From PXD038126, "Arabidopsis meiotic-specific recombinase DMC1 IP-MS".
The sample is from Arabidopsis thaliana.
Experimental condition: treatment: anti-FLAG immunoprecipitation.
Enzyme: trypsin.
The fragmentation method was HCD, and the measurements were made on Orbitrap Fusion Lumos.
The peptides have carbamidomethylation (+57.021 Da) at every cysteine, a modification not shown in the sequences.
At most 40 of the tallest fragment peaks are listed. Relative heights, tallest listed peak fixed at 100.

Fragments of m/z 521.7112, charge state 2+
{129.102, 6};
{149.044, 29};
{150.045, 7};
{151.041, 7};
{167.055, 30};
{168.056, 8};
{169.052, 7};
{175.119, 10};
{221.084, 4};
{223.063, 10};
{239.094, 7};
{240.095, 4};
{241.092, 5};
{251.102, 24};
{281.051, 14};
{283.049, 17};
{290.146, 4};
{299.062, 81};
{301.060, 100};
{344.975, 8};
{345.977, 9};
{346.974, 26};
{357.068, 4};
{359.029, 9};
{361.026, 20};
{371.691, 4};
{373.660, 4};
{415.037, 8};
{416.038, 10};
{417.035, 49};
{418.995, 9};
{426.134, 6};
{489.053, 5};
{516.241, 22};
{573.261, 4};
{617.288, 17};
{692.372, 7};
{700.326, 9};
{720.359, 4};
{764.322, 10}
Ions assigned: 175.12 [y1], 251.10 [a2], 290.15 [y2], 373.66 [y6-H2O++], 426.13 [b3], 516.24 [y4], 617.29 [y5], 700.33 [y6-CH4SO], 764.32 [y6]
Proposed peptide: DYM(ox)TPEDR [99%]
Elemental formula: C42H63N11O18S; Theoretical neutral mass: 1041.4073 Da; Explained intensity: 17%; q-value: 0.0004; Stretches of unproven order: D1-Y2, P5-E6